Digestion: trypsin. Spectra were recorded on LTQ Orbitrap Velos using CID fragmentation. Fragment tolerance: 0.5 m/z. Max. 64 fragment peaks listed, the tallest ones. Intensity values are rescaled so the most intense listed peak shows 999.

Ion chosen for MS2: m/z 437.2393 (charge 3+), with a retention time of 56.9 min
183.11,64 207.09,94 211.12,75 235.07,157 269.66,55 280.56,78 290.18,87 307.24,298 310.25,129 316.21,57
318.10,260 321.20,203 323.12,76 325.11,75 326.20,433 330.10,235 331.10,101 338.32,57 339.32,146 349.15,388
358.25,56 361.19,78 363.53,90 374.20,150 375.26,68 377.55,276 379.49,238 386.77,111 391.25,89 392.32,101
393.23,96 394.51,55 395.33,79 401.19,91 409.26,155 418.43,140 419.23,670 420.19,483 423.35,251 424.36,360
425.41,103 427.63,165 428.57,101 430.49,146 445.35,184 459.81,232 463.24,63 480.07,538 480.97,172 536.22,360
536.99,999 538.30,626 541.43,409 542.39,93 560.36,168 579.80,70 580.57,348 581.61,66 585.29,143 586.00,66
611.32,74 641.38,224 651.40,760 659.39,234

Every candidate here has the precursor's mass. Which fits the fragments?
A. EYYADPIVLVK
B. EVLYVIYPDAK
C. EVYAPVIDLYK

Best fit: C
Matched b and y ions by option: 2 for A, 2 for B and 14 for C.

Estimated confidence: almost certain
Ions assigned:
y2+ +YK	310.25
y3+ +L	423.35
y4+ +D	538.30
y4++	269.66
y5+ +I	651.40
y5++	326.20
y7++ +PV	424.36
y8++ +A	459.81
y9++ +Y	541.43
b3+ +EVY	392.32
b4+ +A	463.24
b5+ +P	560.36
b6+ +V	659.39
b7++ +I	386.77
b2-H2O+	211.12
b3-H2O+	374.20
b6-H2O+	641.38